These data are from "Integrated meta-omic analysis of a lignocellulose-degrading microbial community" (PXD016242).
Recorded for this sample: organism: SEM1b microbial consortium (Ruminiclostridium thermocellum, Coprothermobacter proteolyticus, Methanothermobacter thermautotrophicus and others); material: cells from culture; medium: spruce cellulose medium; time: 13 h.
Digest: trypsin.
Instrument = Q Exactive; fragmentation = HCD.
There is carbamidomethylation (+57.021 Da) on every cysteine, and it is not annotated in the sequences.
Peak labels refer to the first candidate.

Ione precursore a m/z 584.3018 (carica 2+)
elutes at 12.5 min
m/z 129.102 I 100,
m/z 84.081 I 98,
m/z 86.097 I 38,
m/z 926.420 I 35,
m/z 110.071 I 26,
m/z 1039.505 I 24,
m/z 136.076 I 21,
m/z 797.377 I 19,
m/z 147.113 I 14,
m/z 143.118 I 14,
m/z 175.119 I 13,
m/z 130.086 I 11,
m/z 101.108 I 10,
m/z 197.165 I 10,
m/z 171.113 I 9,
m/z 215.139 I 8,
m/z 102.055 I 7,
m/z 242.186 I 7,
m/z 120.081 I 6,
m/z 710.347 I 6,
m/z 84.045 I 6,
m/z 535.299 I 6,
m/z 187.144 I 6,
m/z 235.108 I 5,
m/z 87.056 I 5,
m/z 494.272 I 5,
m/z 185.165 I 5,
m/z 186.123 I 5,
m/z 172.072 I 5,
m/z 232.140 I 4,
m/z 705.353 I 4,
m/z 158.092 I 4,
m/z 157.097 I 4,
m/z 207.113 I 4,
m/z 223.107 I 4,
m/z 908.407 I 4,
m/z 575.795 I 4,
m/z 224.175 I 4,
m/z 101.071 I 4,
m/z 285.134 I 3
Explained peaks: 175.119 y1 +R, 232.140 y2 +G, 494.272 y4 +YV, 710.347 y6 +SE, 797.377 y7 +S, 926.420 y8 +E, 1039.505 y9 +L, 242.186 b2 +KL, 158.092 y1-NH3, 908.407 y8-H2O, 224.175 b2-H2O, 101.108 a1, 575.795 parent-NH3^2+, 84.045 imm(E-H2O), 84.081 imm(K-NH3), 86.097 imm(L/I), 102.055 imm(E), 136.076 imm(Y)
Candidate: KLESSEYVGR
Confidence: almost certain
Mods: none; Chemical formula: C50H82N14O18; Explained intensity: 55%; Cleavages seen: 7 of 9; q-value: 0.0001; Observed mass: 1166.589 Da; Residues the ladder does not order: S5-E6, Y7-V8